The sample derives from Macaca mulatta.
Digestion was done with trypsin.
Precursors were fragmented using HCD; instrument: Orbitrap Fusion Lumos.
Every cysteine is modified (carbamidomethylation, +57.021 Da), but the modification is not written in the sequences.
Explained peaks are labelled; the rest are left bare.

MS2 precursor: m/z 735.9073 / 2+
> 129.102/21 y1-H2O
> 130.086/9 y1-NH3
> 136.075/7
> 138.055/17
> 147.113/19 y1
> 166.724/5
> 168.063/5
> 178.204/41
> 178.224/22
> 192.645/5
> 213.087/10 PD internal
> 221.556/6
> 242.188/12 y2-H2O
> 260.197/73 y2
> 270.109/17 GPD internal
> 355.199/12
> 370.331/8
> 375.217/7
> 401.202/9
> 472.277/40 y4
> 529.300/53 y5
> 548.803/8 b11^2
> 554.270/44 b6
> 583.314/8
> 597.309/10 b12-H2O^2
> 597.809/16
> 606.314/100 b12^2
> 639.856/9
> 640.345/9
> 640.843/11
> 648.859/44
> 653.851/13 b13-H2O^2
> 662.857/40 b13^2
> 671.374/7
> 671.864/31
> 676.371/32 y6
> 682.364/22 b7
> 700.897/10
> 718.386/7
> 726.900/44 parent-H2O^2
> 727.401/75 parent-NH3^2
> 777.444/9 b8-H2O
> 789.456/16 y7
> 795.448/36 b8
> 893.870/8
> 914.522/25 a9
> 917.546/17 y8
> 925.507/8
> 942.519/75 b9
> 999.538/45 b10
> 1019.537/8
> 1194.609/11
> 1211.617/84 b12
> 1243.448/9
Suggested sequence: AGPRGDKLFGPDLK (confidence 99%)
Chemical formula: C66H107N19O19
Precursor mass error: +0.7 ppm
Backbone bonds with an ion: 8 of 13
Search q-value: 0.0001
Observed mass: 1469.800 Da
Order not fixed by the main ion series: A1-D6